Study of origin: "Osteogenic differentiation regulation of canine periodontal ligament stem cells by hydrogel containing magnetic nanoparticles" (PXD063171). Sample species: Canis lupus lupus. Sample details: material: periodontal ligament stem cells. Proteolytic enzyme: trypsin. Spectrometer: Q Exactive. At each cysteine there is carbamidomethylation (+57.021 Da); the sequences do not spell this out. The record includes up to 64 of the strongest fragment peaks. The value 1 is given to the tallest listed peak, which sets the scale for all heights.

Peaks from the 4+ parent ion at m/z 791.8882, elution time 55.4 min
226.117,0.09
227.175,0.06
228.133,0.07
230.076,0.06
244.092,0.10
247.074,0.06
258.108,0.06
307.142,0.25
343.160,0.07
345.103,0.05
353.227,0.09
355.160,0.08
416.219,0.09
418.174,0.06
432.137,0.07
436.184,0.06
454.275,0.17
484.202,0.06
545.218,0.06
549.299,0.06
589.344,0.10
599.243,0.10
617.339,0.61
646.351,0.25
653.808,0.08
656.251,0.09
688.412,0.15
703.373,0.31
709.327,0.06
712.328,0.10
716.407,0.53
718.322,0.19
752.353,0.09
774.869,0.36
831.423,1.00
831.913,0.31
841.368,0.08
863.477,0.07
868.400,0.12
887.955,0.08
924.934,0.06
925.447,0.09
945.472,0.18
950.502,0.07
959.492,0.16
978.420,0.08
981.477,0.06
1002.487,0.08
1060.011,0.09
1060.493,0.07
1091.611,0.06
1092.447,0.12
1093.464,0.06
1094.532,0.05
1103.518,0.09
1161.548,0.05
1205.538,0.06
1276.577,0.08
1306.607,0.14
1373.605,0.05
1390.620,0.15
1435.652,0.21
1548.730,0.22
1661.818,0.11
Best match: RPVTYVDQSDDNIIIETLNHELYECK
Probability: 0.99
Elemental formula: C137H214N36O48S; Monoisotopic mass: 3163.5132 Da; Error: +3.3 ppm; Explained intensity: 72%; Bond coverage: 20 of 25; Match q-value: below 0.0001; Neutral mass: 3163.524 Da; Order not fixed by the main ion series: R1-V3, T17-N19, C25-K26
Ion assignments:
226.117,0.09 = ?
227.175,0.06 = internal II
228.133,0.07 = internal NI
230.076,0.06 = internal DN
244.092,0.10 = internal DQ
247.074,0.06 = ?
258.108,0.06 = ?
307.142,0.25 = y(2)
343.160,0.07 = internal VDQ
345.103,0.05 = internal DDN
353.227,0.09 = b(3)
355.160,0.08 = ?
416.219,0.09 = b(7)++
418.174,0.06 = y(3)-H2O
432.137,0.07 = internal SDDN
436.184,0.06 = y(3)
454.275,0.17 = b(4)
484.202,0.06 = ?
545.218,0.06 = ?
549.299,0.06 = ?
589.344,0.10 = a(5)
599.243,0.10 = y(4)
617.339,0.61 = b(5)
646.351,0.25 = ?
653.808,0.08 = y(10)++
656.251,0.09 = ?
688.412,0.15 = a(6)
703.373,0.31 = ?
709.327,0.06 = y(11)-H2O++
712.328,0.10 = y(5)
716.407,0.53 = b(6)
718.322,0.19 = y(11)++
752.353,0.09 = b(13)++
774.869,0.36 = y(12)++
831.423,1.00 = b(7)
831.913,0.31 = ?
841.368,0.08 = y(6)
863.477,0.07 = ?
868.400,0.12 = ?
887.955,0.08 = y(14)++
924.934,0.06 = ?
925.447,0.09 = ?
945.472,0.18 = ?
950.502,0.07 = ?
959.492,0.16 = b(8)
978.420,0.08 = y(7)
981.477,0.06 = ?
1002.487,0.08 = y(16)++
1060.011,0.09 = y(17)++
1060.493,0.07 = ?
1091.611,0.06 = ?
1092.447,0.12 = ?
1093.464,0.06 = ?
1094.532,0.05 = ?
1103.518,0.09 = y(18)++
1161.548,0.05 = b(10)
1205.538,0.06 = ?
1276.577,0.08 = b(11)
1306.607,0.14 = y(10)
1373.605,0.05 = b(12)-NH3
1390.620,0.15 = b(12)
1435.652,0.21 = y(11)
1548.730,0.22 = y(12)
1661.818,0.11 = y(13)